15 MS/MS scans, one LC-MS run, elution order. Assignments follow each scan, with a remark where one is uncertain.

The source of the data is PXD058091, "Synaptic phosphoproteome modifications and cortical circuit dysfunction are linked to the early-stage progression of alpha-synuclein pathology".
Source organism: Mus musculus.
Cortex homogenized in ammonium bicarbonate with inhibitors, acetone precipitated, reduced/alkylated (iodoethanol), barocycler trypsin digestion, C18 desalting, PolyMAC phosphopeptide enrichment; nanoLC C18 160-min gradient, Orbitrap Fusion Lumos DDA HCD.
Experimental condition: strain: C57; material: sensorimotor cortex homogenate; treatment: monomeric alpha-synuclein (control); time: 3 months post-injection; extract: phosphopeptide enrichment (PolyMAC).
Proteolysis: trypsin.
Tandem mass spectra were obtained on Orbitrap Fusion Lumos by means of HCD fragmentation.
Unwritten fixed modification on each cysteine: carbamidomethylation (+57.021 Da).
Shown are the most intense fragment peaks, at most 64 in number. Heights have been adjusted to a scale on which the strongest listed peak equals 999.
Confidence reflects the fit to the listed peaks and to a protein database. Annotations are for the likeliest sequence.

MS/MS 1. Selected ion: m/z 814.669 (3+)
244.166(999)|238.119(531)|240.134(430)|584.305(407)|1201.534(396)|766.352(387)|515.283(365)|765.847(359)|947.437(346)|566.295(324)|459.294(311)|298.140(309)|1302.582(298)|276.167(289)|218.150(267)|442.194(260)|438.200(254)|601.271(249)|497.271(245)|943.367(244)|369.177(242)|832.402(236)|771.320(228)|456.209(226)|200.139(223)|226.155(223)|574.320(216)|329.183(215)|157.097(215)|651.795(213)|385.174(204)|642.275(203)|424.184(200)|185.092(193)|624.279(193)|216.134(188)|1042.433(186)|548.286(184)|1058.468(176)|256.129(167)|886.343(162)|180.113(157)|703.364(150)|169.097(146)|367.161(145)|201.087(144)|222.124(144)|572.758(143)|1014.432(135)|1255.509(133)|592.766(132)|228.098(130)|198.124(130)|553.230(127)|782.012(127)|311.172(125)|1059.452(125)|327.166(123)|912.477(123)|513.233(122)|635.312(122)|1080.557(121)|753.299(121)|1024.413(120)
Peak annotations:
  244.166 y2
  240.134 b2
  1201.534 y11-H3PO4
  947.437 y8
  459.294 y4
  1302.582 y12-H3PO4
  442.194 b4
  601.271 y11-H3PO4++
  943.367 b9
  832.402 y7
  771.320 b7
  226.155 y2-H2O
  574.320 y5
  157.097 int(GV)
  651.795 y12-H3PO4++
  642.275 b6
  424.184 b4-H2O
  216.134 int(KS)
  1042.433 b10
  1058.468 y9-NH3
  886.343 b8
  703.364 y6
  201.087 int(AE)
  222.124 b2-H2O
  572.758 y10-H3PO4++
  198.124 int(KS-H2O)
  782.012 prec-H3PO4+++
  327.166 b3
  513.233 b5
  753.299 b7-H2O
Peptide call: (pyro)-QKSDAEEDGVTGS(ph)QDEEDSKPK, probability 0.99
Chemical formula: C94H149N26O48P | Protein: Calnexin (Canx, P35564) | Protein positions: 551-572 | Neutral mass: 2440.985 Da

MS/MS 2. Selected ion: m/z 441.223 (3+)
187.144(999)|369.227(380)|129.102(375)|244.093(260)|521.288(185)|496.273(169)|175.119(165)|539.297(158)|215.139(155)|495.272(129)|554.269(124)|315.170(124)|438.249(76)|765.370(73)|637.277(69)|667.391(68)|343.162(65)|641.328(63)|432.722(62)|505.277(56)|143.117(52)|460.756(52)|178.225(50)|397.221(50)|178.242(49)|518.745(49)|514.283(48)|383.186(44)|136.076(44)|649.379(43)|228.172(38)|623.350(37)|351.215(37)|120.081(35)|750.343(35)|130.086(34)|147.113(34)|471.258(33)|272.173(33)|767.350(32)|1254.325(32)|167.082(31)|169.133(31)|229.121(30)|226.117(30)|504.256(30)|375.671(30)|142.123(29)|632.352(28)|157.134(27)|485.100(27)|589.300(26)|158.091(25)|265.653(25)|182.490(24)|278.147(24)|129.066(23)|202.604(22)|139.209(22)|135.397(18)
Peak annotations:
  187.144 a2
  369.227 y3
  244.093 int(AGD)
  175.119 y1
  539.297 y5-H3PO4
  215.139 b2
  554.269 y10++
  438.249 y4-H3PO4
  765.370 y6
  637.277 y5
  667.391 y6-H3PO4
  343.162 int(AGDV)
  432.722 y7++
  505.277 y10-H3PO4++
  518.745 y9++
  383.186 y6++
  228.172 int(VK)
  351.215 y3-H2O
  272.173 y2
  158.091 y1-NH3
  129.066 int(AG)
Peptide call: TLAGDVKTS(ph)PPR, probability 0.95
Chemical formula: C53H93N16O21P | Protein: AKT-interacting protein (Aktip, Q64362) | Protein positions: 22-33 | Neutral mass: 1320.647 Da

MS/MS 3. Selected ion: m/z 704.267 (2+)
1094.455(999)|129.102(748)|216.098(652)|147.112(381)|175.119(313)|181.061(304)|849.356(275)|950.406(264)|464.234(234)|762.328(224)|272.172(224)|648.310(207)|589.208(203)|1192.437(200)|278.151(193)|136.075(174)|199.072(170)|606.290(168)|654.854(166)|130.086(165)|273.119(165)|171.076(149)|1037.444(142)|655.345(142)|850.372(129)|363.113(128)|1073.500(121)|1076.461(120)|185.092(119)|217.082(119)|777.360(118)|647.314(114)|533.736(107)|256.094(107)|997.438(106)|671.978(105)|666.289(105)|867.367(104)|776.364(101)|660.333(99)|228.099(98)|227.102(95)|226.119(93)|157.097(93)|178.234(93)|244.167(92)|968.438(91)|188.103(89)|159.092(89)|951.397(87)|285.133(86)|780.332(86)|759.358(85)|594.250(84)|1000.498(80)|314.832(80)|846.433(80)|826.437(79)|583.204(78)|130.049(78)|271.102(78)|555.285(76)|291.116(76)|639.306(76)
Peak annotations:
  1094.455 y10-H3PO4
  129.102 y1-H2O
  216.098 b2
  147.112 y1
  849.356 y7-H3PO4
  950.406 y8-H3PO4
  464.234 y3
  762.328 y6-H2O
  1192.437 y10
  278.151 y2
  199.072 b2-NH3
  130.086 y1-NH3
  273.119 b3
  256.094 b3-NH3
  666.289 y5
  188.103 a2
  159.092 imm. W
  780.332 y6
Peptide call: SQGSTS(ph)NSDWMK, probability 0.60; or SQGST(ph)SNSDWMK, probability 0.30; or SQGS(ph)TSNSDWMK, probability 0.05
Protein: Microtubule-associated protein 1B (Map1b, P14873) | Protein positions: 336-347 | Neutral mass: 1406.519 Da

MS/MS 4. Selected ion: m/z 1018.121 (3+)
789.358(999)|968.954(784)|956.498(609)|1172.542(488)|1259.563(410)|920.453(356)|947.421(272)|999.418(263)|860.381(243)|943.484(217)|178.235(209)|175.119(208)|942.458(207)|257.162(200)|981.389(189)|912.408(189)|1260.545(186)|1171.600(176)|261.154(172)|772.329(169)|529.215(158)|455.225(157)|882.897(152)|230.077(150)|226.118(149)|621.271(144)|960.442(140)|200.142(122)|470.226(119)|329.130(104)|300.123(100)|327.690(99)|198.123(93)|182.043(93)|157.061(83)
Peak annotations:
  789.358 y7
  1172.542 y11
  1259.563 y12
  947.421 y9
  999.418 b9-H3PO4
  860.381 y8
  257.162 b2
  261.154 y2
  772.329 y7-NH3
  455.225 b4-H3PO4
  226.118 int(PQ)
  621.271 y5
  329.130 int(PAC)
  198.123 int(PQ-CO)
Peptide call: KQS(ph)EPNSMDKNAGQVVSPQSAPACAENK, probability 0.55; or KQSEPNS(ph)MDKNAGQVVSPQSAPACAENK, probability 0.30; or none of these, probability 0.15
Protein: Sodium-driven chloride bicarbonate exchanger (Slc4a10, Q5DTL9) | Protein positions: 245-272 | Neutral mass: 3051.341 Da

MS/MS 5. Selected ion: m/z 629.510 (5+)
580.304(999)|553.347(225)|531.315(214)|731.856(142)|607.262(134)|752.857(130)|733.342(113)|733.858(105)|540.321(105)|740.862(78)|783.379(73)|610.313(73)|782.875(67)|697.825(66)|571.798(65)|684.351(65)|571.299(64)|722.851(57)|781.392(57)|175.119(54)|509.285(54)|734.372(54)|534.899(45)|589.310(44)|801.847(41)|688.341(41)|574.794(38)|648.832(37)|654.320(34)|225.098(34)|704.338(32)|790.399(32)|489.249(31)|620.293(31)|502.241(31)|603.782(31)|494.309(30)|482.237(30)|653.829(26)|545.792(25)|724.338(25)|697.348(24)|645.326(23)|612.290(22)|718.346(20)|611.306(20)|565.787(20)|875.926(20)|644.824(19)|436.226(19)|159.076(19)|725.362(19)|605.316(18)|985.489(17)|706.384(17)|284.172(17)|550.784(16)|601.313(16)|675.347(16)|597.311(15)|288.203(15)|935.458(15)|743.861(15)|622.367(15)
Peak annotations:
  731.856 b16-H2O++
  733.342 y14++
  740.862 b16++
  783.379 y15++ 13C
  610.313 b13++
  782.875 y15++
  697.825 y13++
  684.351 y14-H3PO4++
  781.392 b17-H2O++
  688.341 b15-H2O++
  574.794 b12++
  648.832 y13-H3PO4++
  225.098 b2
  704.338 b7-NH3
  790.399 b17++
  603.782 y11++
  494.309 y4
  653.829 b14++
  724.338 y14-H2O++
  697.348 b15++
  645.326 b14-NH3++
  565.787 b12-H2O++
  875.926 y17++
  644.824 b14-H2O++
  436.226 b14+++
  605.316 y12-H3PO4++
  284.172 y2
  601.313 b13-H2O++
Peptide call: HSSPVGRPSVGSASSSVVASTSGSKEGS(ph)PLHK, probability 0.60; or HSSPVGRPSVGSASSSVVASTS(ph)GSKEGSPLHK, probability 0.15; or HSSPVGRPSVGSASSSVVASTSGS(ph)KEGSPLHK, probability 0.10; or none of these, probability 0.15
Neutral mass: 3142.514 Da

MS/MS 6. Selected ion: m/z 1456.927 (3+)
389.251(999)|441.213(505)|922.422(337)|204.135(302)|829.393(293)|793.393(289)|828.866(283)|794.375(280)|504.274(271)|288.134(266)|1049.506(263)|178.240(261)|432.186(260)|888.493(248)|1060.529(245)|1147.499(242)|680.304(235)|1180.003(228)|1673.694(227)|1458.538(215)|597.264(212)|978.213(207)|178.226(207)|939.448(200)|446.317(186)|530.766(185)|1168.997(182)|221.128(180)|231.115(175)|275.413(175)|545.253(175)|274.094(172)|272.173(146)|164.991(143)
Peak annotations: none
Peptide call: none found
Neutral mass: 4367.759 Da

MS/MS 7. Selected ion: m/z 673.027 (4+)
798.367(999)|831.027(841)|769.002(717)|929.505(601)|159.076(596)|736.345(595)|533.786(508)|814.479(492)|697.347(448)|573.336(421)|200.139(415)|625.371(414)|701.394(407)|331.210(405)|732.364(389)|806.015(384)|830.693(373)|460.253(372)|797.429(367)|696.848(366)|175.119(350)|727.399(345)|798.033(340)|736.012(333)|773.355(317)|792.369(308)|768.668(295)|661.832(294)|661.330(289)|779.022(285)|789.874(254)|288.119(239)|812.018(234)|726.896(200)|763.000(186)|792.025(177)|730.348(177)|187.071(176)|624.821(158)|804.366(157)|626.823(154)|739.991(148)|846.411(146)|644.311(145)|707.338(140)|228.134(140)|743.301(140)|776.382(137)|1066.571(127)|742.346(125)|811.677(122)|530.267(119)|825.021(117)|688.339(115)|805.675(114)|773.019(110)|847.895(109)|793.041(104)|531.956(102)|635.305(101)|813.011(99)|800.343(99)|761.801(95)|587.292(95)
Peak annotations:
  929.505 y8
  159.076 b2
  533.786 y9++
  814.479 y7
  697.347 y13-H3PO4++ 13C
  573.336 y5
  701.394 y6
  331.210 y3
  732.364 y14-H3PO4++
  460.253 y4
  696.848 y13-H3PO4++
  175.119 y1
  661.832 y12-H3PO4++ 13C
  661.330 y12-H3PO4++
  789.874 y15-H3PO4++
  288.119 b3
  626.823 y11++
  1066.571 y9
Peptide call: TGESARS(ph)EDDAAS(ph)GEHDIQIEGVR, probability 0.50; or TGES(ph)ARSEDDAAS(ph)GEHDIQIEGVR, probability 0.45
Protein: Synaptic vesicle 2-related protein (Svop, Q8BFT9) | Protein positions: 19-42 | Neutral mass: 2688.079 Da

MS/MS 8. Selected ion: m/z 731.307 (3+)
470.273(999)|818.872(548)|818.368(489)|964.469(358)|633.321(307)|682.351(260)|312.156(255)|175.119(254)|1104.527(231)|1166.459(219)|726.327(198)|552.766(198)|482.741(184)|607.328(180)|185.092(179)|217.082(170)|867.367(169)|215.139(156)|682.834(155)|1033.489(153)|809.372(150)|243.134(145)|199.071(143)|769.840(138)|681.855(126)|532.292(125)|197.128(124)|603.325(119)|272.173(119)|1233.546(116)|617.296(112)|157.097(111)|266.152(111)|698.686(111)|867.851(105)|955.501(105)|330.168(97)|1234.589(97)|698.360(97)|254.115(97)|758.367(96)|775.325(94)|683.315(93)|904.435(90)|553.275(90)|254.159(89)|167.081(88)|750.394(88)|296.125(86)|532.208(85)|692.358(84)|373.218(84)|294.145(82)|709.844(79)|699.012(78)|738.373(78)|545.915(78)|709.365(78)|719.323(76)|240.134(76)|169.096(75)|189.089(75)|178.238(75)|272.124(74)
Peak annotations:
  470.273 y4
  818.872 y15-H3PO4++ 13C
  818.368 y15-H3PO4++
  964.469 y8
  312.156 b3-H2O
  175.119 y1
  1104.527 y10-H3PO4
  726.327 y13-H3PO4++
  552.766 y10-H3PO4++
  482.741 y8++
  607.328 y5
  185.092 int(PS)
  217.082 b2
  867.367 y15++
  215.139 int(LE-CO)
  1033.489 y9-H3PO4
  243.134 int(LE)
  199.071 b2-H2O
  769.840 y14-H3PO4++
  1233.546 y11-H3PO4
  617.296 y11-H3PO4++
  157.097 int(PS-CO)
  330.168 b3
  254.115 int(PSS-H2O)
  775.325 y13++
  167.081 int(PS-H2O)
  532.208 int(PSSME)
  373.218 y3
  738.373 y6
  189.089 a2
  272.124 int(PSS)
Peptide call: ESLEPSSMEAS(ph)PEMHPPTR, probability 0.99
Chemical formula: C87H139N24O36PS2 | Protein: Brain-enriched guanylate kinase-associated protein (Begain, Q68EF6) | Protein positions: 550-568 | Neutral mass: 2190.899 Da

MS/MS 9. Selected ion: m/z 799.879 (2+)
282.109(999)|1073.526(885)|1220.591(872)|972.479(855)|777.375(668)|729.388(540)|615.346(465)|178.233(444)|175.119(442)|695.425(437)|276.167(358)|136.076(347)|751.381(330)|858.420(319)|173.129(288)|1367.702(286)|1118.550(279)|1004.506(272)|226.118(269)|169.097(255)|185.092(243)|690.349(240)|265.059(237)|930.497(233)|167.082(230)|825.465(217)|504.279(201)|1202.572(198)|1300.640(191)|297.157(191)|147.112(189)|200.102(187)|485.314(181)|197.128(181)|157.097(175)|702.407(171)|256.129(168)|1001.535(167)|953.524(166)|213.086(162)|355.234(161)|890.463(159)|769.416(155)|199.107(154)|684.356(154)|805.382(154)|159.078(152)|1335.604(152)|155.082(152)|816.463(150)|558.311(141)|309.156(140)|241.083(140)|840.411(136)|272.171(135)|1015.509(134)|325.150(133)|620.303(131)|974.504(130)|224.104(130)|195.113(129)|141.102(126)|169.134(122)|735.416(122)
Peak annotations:
  777.375 y7
  175.119 y1
  276.167 y2
  173.129 a2
  1118.550 y10
  1004.506 y9
  690.349 y6
  504.279 y4
  1300.640 y12-H3PO4
  890.463 y8
Peptide call: TVS(ph)LNNLSADEVTR, probability 0.70; or T(ph)VSLNNLSADEVTR, probability 0.25
Protein: NADH dehydrogenase [ubiquinone] 1 alpha subcomplex subunit 2 (Ndufa2, Q9CQ75) | Protein positions: 76-89 | Neutral mass: 1597.743 Da

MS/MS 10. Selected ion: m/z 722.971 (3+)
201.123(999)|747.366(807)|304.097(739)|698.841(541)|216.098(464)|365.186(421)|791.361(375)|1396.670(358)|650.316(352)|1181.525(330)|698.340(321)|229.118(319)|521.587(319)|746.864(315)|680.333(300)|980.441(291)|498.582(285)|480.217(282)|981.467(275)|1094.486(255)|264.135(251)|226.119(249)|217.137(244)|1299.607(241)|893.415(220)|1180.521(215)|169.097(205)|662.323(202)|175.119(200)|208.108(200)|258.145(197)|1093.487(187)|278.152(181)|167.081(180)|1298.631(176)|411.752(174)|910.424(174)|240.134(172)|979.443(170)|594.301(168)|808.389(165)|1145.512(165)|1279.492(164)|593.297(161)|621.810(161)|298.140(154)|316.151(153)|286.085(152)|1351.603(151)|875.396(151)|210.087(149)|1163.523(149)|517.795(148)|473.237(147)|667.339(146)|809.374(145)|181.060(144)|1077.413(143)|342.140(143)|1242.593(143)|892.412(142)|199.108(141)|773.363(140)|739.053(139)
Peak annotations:
  304.097 b3
  365.186 y3
  791.361 y7-H2O
  680.333 y6
  480.217 y4
  1094.486 y10-H3PO4 13C
  1180.521 y11-H3PO4
  662.323 y6-H2O
  258.145 int(SGL)
  1093.487 y10-H3PO4
  278.152 y2
  910.424 y8
  240.134 int(SGL-H2O)
  979.443 y9-H3PO4
  593.297 y5
  298.140 int(SLD-H2O)
  316.151 int(SLD)
  286.085 b3-H2O
  809.374 y7
  1077.413 y9
  892.412 y8-H2O
Peptide call: GDMISQSGLSNS(ph)TESLDSMK, probability 0.75; or GDMISQSGLSNST(ph)ESLDSMK, probability 0.10; or GDMISQSGLS(ph)NSTESLDSMK, probability 0.05
Protein: Disks large-associated protein 1 (Dlgap1, Q9D415) | Protein positions: 594-613 | Neutral mass: 2165.891 Da

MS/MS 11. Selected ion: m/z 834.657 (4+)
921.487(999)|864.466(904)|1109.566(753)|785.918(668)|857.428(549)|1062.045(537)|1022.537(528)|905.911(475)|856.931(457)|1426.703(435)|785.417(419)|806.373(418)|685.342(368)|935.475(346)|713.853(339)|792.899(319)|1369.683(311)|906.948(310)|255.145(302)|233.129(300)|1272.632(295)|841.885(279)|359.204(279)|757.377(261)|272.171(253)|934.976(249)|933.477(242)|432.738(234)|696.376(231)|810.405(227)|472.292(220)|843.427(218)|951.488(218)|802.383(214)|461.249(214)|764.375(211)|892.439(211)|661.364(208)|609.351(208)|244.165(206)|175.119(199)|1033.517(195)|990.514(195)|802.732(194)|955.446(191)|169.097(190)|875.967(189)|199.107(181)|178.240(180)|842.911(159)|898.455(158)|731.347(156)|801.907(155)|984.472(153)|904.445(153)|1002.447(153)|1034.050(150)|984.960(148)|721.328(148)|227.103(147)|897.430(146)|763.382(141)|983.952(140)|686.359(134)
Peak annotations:
  921.487 y9
  864.466 y8
  1109.566 y11
  857.428 b16-H3PO4++ 13C
  1022.537 y10
  905.911 b16++
  856.931 b16-H3PO4++
  1426.703 y14
  806.373 b14++
  685.342 y13++
  935.475 b18-H3PO4++ 13C
  713.853 y14++
  792.899 b15-H3PO4++
  1369.683 y13
  255.145 y2-NH3
  1272.632 y12
  841.885 b15++
  359.204 y3
  757.377 y23+++
  272.171 y2
  934.976 b18-H3PO4++
  432.738 y8++
  696.376 y6
  472.292 y4
  461.249 y9++
  609.351 y5
  175.119 y1
  955.446 b17++
  169.097 int(PA)
  904.445 y9-NH3
  721.328 b12++
  763.382 y15++
  983.952 b18++
Peptide call: KFS(ph)LQERPAGSCLGAQVGPYSTGPASHISPR, probability 0.55; or KFSLQERPAGS(ph)CLGAQVGPYSTGPASHISPR, probability 0.40
Protein: Calcium/calmodulin-dependent protein kinase kinase 1 (Camkk1, Q8VBY2) | Protein positions: 72-102 | Neutral mass: 3334.599 Da

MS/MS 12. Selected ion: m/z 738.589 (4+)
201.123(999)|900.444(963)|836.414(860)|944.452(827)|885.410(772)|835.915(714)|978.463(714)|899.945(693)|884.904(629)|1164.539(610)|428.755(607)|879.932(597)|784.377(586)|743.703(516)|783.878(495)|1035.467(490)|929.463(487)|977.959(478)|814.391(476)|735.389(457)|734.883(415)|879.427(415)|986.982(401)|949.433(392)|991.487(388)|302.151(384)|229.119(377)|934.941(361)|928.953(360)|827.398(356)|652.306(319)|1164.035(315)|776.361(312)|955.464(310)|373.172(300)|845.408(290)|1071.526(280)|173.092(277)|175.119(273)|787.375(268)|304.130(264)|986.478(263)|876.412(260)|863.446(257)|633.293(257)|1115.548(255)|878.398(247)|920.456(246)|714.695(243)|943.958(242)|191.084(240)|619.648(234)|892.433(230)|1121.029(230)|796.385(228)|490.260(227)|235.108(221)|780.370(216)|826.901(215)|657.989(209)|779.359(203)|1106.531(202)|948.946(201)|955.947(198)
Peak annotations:
  836.414 y16-H3PO4++ 13C
  885.410 y16++ 13C
  835.915 y16-H3PO4++
  978.463 y18++ 13C
  884.904 y16++
  1164.539 y22++ 13C
  428.755 y7++
  784.377 y14++ 13C
  783.878 y14++
  1035.467 y19++
  977.959 y18++
  735.389 y14-H3PO4++ 13C
  734.883 y14-H3PO4++
  986.982 y19-H3PO4++ 13C
  302.151 b3-H2O
  652.306 y18+++
  1164.035 y22++
  776.361 y22+++
  373.172 int(SGLD)
  1071.526 y21-H3PO4++
  173.092 b2
  175.119 y1
  986.478 y19-H3PO4++
  490.260 y4
Peptide call: ATFSSMSGLDSVSDSGEGRGS(ph)PLREVSR, probability 0.50; or ATFSSMSGLDSVSDS(ph)GEGRGSPLREVSR, probability 0.35
Protein: LIM domain only 7 (Lmo7, A0AAQ4VMW3) | Protein positions: 1000-1027 | Neutral mass: 2950.327 Da

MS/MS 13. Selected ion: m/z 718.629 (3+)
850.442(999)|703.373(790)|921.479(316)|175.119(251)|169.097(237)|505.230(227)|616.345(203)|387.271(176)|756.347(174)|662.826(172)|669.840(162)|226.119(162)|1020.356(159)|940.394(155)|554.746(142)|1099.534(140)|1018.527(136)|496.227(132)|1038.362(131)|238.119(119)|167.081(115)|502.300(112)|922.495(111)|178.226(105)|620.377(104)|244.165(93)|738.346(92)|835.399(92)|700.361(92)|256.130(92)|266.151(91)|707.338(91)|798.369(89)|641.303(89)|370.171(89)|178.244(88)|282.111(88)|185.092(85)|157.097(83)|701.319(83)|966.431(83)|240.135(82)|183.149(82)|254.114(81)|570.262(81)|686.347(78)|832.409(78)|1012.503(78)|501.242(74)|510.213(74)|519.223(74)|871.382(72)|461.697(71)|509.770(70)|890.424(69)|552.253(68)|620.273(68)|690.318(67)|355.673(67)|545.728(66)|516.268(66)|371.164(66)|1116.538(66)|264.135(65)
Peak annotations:
  850.442 y7
  703.373 y6
  921.479 y8
  175.119 y1
  169.097 int(PA)
  616.345 y5
  387.271 y3
  756.347 b6-H3PO4
  1018.527 y9
  1038.362 b8-H3PO4
  502.300 y4
  370.171 b3-NH3
  570.262 b5-H3PO4
  686.347 y6-NH3
  501.242 b4
  509.770 y9++
Peptide call: ETRNS(ph)WDS(ph)PAFSNDVIR, probability 0.95; or ET(ph)RNSWDS(ph)PAFSNDVIR, probability 0.05
Chemical formula: C85H130N26O36P2 | Protein: IQ motif and SEC7 domain-containing protein 1 (Iqsec1, Q8R0S2) | Protein positions: 506-522 | Neutral mass: 2152.865 Da

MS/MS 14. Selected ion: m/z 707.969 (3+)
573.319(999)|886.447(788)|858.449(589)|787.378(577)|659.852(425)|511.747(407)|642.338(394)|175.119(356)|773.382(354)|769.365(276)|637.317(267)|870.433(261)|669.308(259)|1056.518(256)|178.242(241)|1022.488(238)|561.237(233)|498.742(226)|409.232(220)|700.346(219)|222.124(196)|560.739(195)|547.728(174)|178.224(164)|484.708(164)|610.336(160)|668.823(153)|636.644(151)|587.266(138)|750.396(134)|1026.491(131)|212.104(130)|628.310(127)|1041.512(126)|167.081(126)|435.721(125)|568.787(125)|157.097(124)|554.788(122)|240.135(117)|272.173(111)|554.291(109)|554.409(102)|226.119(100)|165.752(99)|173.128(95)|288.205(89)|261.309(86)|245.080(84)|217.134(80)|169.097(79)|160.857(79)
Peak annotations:
  573.319 y5
  886.447 b8
  858.449 a8
  787.378 b7
  642.338 y6-H3PO4
  175.119 y1
  773.382 y7-H3PO4
  769.365 b7-H2O
  870.433 y8-H3PO4
  1056.518 b10-H3PO4
  700.346 b6
  484.708 y8++
  587.266 b5
  435.721 y8-H3PO4++
  288.205 y2
Peptide call: MDRPSISVTS(ph)PMS(ph)PGMLR, probability 0.80; or MDRPSISVT(ph)SPMS(ph)PGMLR, probability 0.20
Protein: Regulating synaptic membrane exocytosis protein 2 (Rims2, Q9EQZ7) | Protein positions: 791-808 | Neutral mass: 2120.885 Da

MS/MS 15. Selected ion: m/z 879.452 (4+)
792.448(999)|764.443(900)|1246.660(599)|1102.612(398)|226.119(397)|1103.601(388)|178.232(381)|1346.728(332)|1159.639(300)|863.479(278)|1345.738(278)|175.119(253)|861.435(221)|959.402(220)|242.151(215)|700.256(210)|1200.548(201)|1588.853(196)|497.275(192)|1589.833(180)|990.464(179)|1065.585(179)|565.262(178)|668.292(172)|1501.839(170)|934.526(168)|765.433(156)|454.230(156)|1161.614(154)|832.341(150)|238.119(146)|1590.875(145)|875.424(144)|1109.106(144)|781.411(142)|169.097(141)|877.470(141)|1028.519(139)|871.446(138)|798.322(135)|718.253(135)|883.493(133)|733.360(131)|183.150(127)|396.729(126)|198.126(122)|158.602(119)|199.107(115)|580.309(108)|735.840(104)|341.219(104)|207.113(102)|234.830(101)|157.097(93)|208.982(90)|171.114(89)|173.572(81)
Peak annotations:
  792.448 y7
  1246.660 y13
  1102.612 y11
  226.119 int(GPA)
  1159.639 y12
  863.479 y8
  1345.738 y14
  175.119 y1
  861.435 b9-H3PO4
  959.402 b9
  242.151 int(LQ)
  700.256 b7-H2O
  1200.548 b12
  1588.853 y17
  497.275 int(PASLQ)
  565.262 b11++
  1501.839 y16
  934.526 y9
  169.097 int(PA)
  718.253 b7
  733.360 b8-H3PO4
  396.729 y7++
  341.219 int(LGAV)
  157.097 int(GV)
  171.114 int(LG)
Peptide call: AHSS(ph)PASLQLGAVSPGTLTASGVVSGPAAAPAAQHLR, probability 0.65; or AHS(ph)SPASLQLGAVSPGTLTASGVVSGPAAAPAAQHLR, probability 0.25; or none of these, probability 0.10
Protein: Transcriptional coactivator YAP1 (Yap1, P46938) | Protein positions: 110-146 | Neutral mass: 3513.779 Da